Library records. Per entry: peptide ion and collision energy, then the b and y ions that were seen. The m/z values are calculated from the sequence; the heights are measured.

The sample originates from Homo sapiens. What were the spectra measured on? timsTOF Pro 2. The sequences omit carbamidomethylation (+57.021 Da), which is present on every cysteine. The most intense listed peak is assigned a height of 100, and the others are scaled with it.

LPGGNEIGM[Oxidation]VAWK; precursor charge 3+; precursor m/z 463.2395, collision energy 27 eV
439.230	100	b5
475.244	26	y8++
568.273	82	b6
637.814	25	y12++
650.333	45	y5
681.357	37	b7
707.354	91	y6
738.378	28	b8

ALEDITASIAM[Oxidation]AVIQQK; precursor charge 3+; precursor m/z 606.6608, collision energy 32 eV
403.230	90	y3
516.314	100	y4
801.399	43	b8
833.455	58	y7
985.520	25	b10

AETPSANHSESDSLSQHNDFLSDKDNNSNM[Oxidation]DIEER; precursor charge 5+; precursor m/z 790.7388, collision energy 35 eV
302.135	87	b3
404.683	88	b8++
433.204	100	y3
546.288	82	y4
661.315	68	y5
671.299	56	b7
898.392	89	y15++
922.393	52	y7
971.926	62	y16++

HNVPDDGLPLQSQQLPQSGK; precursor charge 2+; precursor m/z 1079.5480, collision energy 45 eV
351.178	46	b3
516.278	100	y5
563.257	25	b5
629.362	44	y6
678.284	42	b6
848.390	52	b8
972.511	27	y9
1100.569	44	y10
1186.585	36	b11
1642.818	56	b15

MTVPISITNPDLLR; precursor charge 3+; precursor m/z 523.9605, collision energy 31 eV
401.287	30	y3
516.314	42	y4
542.301	36	b5
613.367	100	y5
619.859	28	y11++
629.333	19	b6
727.410	32	y6
828.457	24	y7
941.541	26	y8
1028.573	45	y9
1141.658	27	y10